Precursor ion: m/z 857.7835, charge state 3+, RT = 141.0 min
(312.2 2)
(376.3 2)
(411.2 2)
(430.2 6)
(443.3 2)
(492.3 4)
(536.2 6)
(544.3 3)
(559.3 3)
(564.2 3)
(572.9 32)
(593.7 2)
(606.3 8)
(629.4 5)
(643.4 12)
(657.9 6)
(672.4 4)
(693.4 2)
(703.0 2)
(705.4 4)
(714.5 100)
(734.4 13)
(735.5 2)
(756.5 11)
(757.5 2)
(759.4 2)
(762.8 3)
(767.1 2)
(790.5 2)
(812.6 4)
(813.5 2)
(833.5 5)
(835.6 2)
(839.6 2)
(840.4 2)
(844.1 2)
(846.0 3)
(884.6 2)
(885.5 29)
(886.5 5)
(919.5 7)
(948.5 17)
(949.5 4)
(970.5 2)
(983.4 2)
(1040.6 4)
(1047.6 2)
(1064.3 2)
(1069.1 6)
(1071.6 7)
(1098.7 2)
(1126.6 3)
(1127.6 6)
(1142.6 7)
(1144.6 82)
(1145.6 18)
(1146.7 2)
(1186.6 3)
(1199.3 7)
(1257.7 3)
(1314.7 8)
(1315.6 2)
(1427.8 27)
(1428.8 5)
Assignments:
492.3	y4
544.3	b3
572.9	y10++
606.3	y5
629.4	y11++
643.4	b4
705.4	b10-H2O++
714.5	b10++
734.4	y6
735.5	y6 M+1
756.5	b5
757.5	b5 M+1
812.6	b12++
833.5	y7
885.5	b6
886.5	b6 M+1
919.5	b14++
948.5	y8
949.5	y8 M+1
1040.6	b16++
1047.6	y9
1069.1	b17++
1071.6	b7
1126.6	y10-H2O
1127.6	y10-NH3
1142.6	b18++
1144.6	y10
1145.6	y10 M+1
1186.6	b8
1199.3	b19++
1257.7	y11
1314.7	b9
1315.6	b9 M+1
1427.8	b10
1428.8	b10 M+1
Best match: [TMT6plex]-NEAVLEWDQLPVDVQNGFIR
Certainty: 0.99
Elemental formula: C113[13C]4H180N29[15N]O35
Calculated mass: 2570.3332 Da
Error: -1.8 ppm
Cleavages seen: 17 of 19
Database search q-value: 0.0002
Protein: Interleukin-6 receptor subunit beta (IL6ST, P40189)
Observed mass: 2570.329 Da
Order not shown by the fragments: N1-A3

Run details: organism=Homo sapiens. Recorded for this sample: fraction: 2. Enzymatic digestion was performed using trypsin. The mass spectrometer used was Orbitrap Fusion Lumos, with CID as the fragmentation method. MS2 resolution: low (0.5 m/z tolerance).